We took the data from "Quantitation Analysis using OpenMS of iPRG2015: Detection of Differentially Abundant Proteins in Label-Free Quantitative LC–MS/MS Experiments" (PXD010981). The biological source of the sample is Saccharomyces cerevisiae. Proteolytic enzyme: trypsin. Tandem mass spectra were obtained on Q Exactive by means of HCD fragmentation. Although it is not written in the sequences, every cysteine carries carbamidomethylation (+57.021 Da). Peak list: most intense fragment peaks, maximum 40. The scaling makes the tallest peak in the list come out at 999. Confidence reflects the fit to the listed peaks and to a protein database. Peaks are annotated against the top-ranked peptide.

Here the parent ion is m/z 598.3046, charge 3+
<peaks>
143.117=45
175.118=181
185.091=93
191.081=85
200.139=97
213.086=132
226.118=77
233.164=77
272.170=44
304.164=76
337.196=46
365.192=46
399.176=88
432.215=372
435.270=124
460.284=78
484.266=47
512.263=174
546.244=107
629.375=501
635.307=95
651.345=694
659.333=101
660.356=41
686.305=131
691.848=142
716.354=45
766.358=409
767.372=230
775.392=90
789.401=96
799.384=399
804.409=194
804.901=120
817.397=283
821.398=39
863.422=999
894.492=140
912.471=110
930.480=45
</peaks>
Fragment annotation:
175.118 y(1) +R
435.270 y(3) +FI
651.345 y(5) +SE
863.422 y(7) +PD
432.215 y(7)^2+
365.192 b(4)
512.263 b(5) +F
659.333 b(6) +F
716.354 b(7) +G
817.397 b(8) +T
930.480 b(9) +I
799.384 b(8)-H2O
912.471 b(9)-H2O
143.117 a(2)
200.139 a(3)
337.196 a(4)
484.266 a(5)
789.401 a(8)
185.091 int. PD-CO
213.086 int. PD
399.176 int. GGHF
Suggested sequence: IGGHFFGTIPDSEFIR [99%]
Modified residues: none; Precursor mass error: -1.4 ppm; Intensity explained: 61%; Backbone bonds with an ion: 9 of 15; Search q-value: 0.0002; Order not shown by the fragments: I1-H4, P10-D11, S12-E13, F14-I15